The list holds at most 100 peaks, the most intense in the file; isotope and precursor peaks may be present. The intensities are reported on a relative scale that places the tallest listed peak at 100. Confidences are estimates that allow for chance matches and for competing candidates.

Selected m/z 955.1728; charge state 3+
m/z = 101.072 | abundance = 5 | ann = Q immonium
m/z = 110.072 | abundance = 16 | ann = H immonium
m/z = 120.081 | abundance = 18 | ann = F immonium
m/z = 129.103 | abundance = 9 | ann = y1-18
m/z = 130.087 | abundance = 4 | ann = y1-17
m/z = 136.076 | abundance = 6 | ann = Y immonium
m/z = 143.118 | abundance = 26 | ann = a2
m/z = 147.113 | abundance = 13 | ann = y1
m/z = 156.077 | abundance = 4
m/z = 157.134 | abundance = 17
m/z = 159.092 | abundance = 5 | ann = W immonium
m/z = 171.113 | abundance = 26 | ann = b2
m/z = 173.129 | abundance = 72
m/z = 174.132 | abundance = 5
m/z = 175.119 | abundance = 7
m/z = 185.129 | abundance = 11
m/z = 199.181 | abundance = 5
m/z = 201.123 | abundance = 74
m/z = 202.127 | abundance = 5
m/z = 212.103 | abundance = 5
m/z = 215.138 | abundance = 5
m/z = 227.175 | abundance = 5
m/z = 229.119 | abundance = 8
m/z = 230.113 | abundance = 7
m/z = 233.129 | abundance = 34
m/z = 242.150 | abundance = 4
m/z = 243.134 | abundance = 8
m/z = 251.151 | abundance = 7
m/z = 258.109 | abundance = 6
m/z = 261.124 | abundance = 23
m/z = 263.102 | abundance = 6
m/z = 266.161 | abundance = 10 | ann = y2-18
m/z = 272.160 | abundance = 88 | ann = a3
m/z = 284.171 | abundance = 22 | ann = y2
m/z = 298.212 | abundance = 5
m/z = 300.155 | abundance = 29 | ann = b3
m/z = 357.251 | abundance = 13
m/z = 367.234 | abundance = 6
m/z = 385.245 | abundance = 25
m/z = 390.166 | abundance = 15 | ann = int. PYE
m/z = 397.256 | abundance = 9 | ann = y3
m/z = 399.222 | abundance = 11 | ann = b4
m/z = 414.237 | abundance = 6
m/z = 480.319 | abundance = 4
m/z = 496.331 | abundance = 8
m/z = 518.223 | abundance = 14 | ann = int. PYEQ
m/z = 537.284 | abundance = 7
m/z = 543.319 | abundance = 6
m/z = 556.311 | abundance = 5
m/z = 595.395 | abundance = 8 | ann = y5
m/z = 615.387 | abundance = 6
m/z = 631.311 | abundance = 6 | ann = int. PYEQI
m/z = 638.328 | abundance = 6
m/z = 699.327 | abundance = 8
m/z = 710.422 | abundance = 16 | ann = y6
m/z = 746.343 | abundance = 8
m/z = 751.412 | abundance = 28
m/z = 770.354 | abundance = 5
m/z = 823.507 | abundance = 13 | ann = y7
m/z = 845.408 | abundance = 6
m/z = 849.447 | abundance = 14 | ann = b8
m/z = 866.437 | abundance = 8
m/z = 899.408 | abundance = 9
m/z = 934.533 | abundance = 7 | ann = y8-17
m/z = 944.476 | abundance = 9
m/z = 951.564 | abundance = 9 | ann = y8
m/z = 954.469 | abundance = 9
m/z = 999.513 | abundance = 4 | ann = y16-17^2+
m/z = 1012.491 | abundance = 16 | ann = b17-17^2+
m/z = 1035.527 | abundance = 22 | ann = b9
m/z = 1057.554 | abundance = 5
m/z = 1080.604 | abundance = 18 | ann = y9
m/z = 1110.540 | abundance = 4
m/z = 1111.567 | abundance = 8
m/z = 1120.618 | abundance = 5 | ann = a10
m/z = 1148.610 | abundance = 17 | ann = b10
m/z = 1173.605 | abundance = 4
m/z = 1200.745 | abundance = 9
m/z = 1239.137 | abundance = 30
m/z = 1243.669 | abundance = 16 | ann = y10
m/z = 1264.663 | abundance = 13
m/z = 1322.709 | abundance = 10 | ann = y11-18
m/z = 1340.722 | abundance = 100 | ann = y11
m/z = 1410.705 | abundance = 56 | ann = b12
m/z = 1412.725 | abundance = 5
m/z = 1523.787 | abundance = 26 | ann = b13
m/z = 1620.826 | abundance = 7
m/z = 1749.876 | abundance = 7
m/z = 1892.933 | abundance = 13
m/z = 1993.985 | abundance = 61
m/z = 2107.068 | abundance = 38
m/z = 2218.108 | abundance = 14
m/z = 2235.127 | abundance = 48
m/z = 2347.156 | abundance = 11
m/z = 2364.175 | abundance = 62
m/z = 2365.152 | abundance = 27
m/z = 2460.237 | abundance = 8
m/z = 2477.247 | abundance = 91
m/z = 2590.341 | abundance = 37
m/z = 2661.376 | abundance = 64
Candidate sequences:
1. GLEVIEAHWLFDIPYEQIDVVLHK - firm, 99%
PTMs: none; Theoretical neutral mass: 2862.4956 Da; Precursor error: +0.3 ppm; Explained intensity: 39%; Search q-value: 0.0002; Organism: Bacillus subtilis; Neutral mass: 2862.497 Da; Order not shown by the fragments: G1-L2, I5-H8, F11-D12

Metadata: The origin of the sample is Bacillus subtilis subsp. subtilis str. 168. Recorded for this sample: strain: 168. Proteins were digested with trypsin. The instrument was Q Exactive.